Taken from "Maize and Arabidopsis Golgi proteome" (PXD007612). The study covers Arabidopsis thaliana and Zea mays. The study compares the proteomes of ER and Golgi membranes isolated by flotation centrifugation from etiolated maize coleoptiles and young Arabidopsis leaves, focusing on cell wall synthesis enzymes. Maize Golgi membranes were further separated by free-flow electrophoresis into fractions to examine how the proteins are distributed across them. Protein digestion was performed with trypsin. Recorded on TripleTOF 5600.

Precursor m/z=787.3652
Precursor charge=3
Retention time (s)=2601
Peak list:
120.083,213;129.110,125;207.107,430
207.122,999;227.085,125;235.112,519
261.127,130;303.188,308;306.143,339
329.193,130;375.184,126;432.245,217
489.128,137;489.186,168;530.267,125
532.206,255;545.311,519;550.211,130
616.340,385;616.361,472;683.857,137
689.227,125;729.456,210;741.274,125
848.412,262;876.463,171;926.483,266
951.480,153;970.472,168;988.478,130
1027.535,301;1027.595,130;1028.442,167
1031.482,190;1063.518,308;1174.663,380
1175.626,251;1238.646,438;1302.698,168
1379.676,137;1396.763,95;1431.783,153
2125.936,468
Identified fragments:
303.188 → y3
545.311 → y5
616.340 → y6
876.463 → y8
1238.646 → y11
683.857 → y12^2+
848.412 → y15^2+
970.472 → y17^2+
2125.936 → y19
1063.518 → y19^2+
235.112 → b2
306.143 → b3
550.211 → b5
1031.482 → y19-CH4SO^2+
532.206 → b5-H2O
207.107 → a2
261.127 → internal M[Oxidation]L
120.083 → immonium F
Suggested sequence: SFADEDEAEKFTNM[Oxidation]LAIEGAR
Confidence in the match: 99%
Elemental formula: C100H154N26O38S
Error: +4.2 ppm
Explained intensity: 50%
Cleavages seen: 11 of 20
Order taken from the database: S1-F2, E7-E9, F11-N13, M14-L15, I17-E18, G19-R21